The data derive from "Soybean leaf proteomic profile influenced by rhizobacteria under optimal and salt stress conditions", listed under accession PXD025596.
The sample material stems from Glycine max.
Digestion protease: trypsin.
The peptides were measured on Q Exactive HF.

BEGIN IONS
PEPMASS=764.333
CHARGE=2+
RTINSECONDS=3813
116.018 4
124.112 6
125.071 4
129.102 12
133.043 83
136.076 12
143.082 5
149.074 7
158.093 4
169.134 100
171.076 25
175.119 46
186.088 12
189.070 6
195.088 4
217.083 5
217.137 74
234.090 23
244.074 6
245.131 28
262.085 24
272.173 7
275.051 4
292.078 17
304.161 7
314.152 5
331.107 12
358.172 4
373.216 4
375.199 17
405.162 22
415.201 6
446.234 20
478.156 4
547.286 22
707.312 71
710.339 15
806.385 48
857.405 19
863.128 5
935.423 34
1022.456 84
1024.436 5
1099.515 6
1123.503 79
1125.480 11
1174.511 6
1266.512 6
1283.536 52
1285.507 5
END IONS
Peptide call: LMC(+57.02)TSEVC(+57.02)TAAER
Certainty: almost certain
Calculated mass: 1526.6527 Da | Explained intensity: 72% | Cleavages seen: 11 of 12 | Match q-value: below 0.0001 | Residues whose order the peaks leave open: L1-M2
Marked peaks:
imm(C(cam)) 133.04
AA internal 143.08
y1-17 158.09
y1 175.12
SE internal 217.08
a2 217.14
C(+57.02)T-28 internal 234.09
C(+57.02)T-18 internal 244.07
b2 245.13
C(+57.02)T internal 262.09
MC(+57.02) internal 292.08
y2 304.16
y3-17 358.17
y3 375.20
b3 405.16
y4 446.23
C(+57.02)TSE internal 478.16
y5 547.29
y6 707.31
y7 806.39
y8 935.42
y9 1022.46
y10 1123.50
y11-17 1266.51
y11 1283.54